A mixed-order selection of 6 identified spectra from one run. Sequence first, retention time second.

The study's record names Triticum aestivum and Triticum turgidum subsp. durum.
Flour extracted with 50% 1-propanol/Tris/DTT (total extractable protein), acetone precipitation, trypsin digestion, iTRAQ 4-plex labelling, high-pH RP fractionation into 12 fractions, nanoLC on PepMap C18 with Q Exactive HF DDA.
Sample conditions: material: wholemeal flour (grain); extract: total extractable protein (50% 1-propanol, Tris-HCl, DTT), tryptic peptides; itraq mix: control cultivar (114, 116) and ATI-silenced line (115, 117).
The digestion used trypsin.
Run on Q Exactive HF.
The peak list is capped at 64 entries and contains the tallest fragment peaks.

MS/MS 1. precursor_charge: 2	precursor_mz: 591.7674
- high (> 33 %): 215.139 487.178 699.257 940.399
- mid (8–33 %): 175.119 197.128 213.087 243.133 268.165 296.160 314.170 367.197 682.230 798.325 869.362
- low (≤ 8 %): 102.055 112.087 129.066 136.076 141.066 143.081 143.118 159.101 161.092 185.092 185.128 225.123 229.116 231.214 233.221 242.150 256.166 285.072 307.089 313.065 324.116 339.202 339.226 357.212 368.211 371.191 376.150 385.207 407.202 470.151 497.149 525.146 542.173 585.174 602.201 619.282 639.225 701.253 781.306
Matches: {"ELAAVPDYC(mmts)R": 0.99}
Assigned peaks:
mz,ion
102.055,a1
112.087,immonium R-NH3
136.076,immonium Y
143.081,internal-AA
175.119,y1
185.092,internal-PD-CO
185.128,internal-LA
197.128,internal-VP
213.087,internal-PD
215.139,a2
225.123,b2-H2O
242.150,internal-AAV
243.133,b2
256.166,internal-LAA
268.165,internal-AVP
285.072,internal-YC(mmts)-CO
296.160,b3-H2O
307.089,y2-NH3
313.065,internal-YC(mmts)
314.170,b3
324.116,y2
339.202,internal-AAVP
357.212,a4
367.197,b4-H2O
376.150,internal-PDY
385.207,b4
470.151,y3-NH3
487.178,y3
525.146,internal-PDYC(mmts)
585.174,y4-NH3
602.201,y4
682.230,y5-NH3
699.257,y5
781.306,y6-NH3
798.325,y6
869.362,y7
940.399,y8
tR = 44.5 min

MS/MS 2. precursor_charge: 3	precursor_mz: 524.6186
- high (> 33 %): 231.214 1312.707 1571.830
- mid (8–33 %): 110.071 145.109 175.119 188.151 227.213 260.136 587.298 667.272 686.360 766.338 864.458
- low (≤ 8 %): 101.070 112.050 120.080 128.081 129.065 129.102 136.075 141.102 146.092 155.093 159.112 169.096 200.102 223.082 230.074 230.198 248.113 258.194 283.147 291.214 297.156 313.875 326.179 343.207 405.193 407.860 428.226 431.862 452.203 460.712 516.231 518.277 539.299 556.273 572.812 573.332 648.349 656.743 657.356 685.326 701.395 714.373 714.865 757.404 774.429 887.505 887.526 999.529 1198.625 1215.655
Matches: {"(itraq4)-DPAQELAFGRPAR": 0.99}
Assigned peaks:
mz,ion
101.070,immonium Q
120.080,immonium F
145.109,cleaved tag
175.119,y1
260.136,b1
297.156,internal-PAQ
326.179,y3-NH3
343.207,y3
428.226,b3
539.299,y5-NH3
572.812,y10 2+
648.349,y12-NH3 2+
685.326,b5
757.404,y7-NH3
774.429,y7
887.526,y8
999.529,y9-NH3
1198.625,y11-NH3
1215.655,y11
1312.707,y12
1571.830,precursor
tR = 28.3 min

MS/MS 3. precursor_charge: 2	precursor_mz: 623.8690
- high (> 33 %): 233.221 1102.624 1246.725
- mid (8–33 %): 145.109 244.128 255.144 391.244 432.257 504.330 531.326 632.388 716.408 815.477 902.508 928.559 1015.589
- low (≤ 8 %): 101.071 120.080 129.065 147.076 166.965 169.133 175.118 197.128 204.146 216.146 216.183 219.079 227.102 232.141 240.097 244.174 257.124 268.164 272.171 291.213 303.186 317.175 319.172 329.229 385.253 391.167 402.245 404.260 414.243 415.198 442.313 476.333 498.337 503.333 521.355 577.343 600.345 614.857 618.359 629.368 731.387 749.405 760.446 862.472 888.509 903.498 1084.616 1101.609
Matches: {"(itraq4)-SSLVSMILPR": 0.99}
Assigned peaks:
mz,ion
145.109,cleaved tag
175.118,y1
204.146,a1
232.141,b1
255.144,y2-NH3
272.171,y2
319.172,b2
385.253,y3
404.260,a3
414.243,b3-H2O
432.257,b3
498.337,y4
531.326,b4
600.345,b5-H2O
614.857,precursor-H2O 2+
618.359,b5
629.368,y5
716.408,y6
731.387,b6-H2O
749.405,b6
815.477,y7
862.472,b7
928.559,y8
1015.589,y9
1246.725,precursor
tR = 59.1 min

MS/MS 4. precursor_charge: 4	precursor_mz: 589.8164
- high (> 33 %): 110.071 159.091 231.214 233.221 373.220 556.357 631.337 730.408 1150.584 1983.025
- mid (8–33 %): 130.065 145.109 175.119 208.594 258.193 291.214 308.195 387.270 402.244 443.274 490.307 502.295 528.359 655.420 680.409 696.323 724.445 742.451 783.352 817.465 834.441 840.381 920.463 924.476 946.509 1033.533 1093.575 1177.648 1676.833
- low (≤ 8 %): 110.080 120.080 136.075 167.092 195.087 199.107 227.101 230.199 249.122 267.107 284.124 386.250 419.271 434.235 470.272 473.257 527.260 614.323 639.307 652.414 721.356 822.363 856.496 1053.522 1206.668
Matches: {"(itraq4)-LDPPLHEFLPEGHVEDIVR": 0.99}
Assigned peaks:
mz,ion
110.071,immonium H
120.080,immonium F
145.109,cleaved tag
167.092,internal-GH-CO
175.119,y1
195.087,internal-GH
199.107,internal-PE-CO
227.101,internal-PE
230.199,a1
258.193,b1
267.107,internal-HE
284.124,internal-PEG
308.195,internal-PPL
373.220,b2
387.270,y3
434.235,y7 2+
470.272,b3
502.295,y4
527.260,internal-LHEF
631.337,y5
652.414,a5
680.409,b5
730.408,y6
817.465,b6
924.476,y8
946.509,b7
1053.522,y9
1093.575,b8
1150.584,y10
1206.668,b9
1676.833,y14
tR = 58.3 min

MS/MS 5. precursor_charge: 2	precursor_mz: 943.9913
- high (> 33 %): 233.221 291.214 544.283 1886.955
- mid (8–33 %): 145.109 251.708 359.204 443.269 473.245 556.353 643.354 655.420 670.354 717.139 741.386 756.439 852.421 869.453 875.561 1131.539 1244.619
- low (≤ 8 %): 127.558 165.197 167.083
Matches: {"(itraq4)-VN(deam)NAVLFDQATYDK(itraq4)": 0.95}
Assigned peaks:
mz,ion
145.109,cleaved tag
291.214,y1
359.204,b2
473.245,b3
544.283,b4
643.354,b5
670.354,y4
741.386,y5
756.439,b6
852.421,y6-NH3
869.453,y6
1131.539,y8
1244.619,y9
tR = 45.8 min

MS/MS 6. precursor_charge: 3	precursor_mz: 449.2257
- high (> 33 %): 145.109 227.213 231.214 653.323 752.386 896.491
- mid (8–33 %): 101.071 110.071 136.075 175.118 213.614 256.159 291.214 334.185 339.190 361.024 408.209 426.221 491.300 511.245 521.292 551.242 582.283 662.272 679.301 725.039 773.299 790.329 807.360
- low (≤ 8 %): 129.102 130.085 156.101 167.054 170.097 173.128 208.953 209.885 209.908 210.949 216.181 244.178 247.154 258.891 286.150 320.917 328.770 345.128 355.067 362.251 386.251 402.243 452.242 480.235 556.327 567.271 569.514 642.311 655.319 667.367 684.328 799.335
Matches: {"(itraq4)-GHSLQQC(mmts)VQR": 0.99}
Assigned peaks:
mz,ion
101.071,immonium Q
110.071,immonium H
145.109,cleaved tag
170.097,b2 2+
175.118,y1
213.614,b3 2+
286.150,y2-NH3
334.185,b5 2+
339.190,b2
402.243,y3
408.209,b3-H2O
426.221,b3
521.292,b4-H2O
551.242,y4
662.272,y5-NH3
667.367,b5
679.301,y5
790.329,y6-NH3
807.360,y6
tR = 18.3 min